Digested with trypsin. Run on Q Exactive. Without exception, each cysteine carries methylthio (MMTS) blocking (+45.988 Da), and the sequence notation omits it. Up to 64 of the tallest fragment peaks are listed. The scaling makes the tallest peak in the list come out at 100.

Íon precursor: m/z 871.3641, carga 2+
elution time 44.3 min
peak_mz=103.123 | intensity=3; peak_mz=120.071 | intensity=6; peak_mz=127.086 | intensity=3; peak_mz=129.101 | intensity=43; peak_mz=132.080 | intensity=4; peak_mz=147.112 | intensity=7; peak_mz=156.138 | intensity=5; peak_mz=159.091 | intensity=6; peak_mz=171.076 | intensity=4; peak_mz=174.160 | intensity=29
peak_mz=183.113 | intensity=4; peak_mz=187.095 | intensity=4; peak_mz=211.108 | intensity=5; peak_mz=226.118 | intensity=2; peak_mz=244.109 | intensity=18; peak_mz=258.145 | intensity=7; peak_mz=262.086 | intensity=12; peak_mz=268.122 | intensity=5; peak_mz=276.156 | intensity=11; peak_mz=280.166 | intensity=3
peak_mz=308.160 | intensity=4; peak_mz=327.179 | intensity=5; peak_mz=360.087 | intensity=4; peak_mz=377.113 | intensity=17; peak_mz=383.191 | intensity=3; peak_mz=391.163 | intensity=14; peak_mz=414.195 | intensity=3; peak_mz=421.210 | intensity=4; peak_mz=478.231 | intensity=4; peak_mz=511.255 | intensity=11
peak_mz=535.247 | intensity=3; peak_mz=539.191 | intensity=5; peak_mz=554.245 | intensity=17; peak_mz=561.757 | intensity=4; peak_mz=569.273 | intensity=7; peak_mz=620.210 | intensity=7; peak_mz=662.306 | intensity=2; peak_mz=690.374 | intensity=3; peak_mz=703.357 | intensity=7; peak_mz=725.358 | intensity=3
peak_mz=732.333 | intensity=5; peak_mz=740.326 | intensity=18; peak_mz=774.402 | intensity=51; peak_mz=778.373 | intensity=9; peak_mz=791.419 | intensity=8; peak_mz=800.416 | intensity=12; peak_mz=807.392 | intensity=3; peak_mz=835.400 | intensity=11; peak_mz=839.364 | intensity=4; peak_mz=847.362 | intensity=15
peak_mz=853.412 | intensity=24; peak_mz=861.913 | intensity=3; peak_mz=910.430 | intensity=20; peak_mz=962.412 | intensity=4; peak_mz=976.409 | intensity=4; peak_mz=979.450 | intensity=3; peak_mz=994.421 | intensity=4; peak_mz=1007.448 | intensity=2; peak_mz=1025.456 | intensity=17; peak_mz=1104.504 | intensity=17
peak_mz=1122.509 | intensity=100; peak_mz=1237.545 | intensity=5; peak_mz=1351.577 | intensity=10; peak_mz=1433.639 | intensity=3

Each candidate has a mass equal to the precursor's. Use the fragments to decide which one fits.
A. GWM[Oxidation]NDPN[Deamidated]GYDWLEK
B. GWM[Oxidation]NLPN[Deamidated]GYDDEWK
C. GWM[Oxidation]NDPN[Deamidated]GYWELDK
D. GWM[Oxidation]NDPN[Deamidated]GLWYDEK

Option D. The counts of b and y ions that match are 11 for A, 4 for B, 10 for C and 13 for D.

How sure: near certain, 99%
What each peak is:
y1-H2O	129.101
y1	147.112
Imm-W	159.091
b2	244.109
y2-H2O	258.145
int. M[Oxidation]N	262.086
y2	276.156
int. M[Oxidation]ND	377.113
int. PN[Deamidated]GL	383.191
y4	554.245
y9^2	561.757
int. PN[Deamidated]GLW	569.273
b5	620.210
int. PN[Deamidated]GLWY	732.333
y5	740.326
y6-H2O	835.400
p-CH4SO^2	839.364
y6	853.412
y7	910.430
y8-H2O	1007.448
y8	1025.456
y9-H2O	1104.504
y9	1122.509
y10	1237.545
y11	1351.577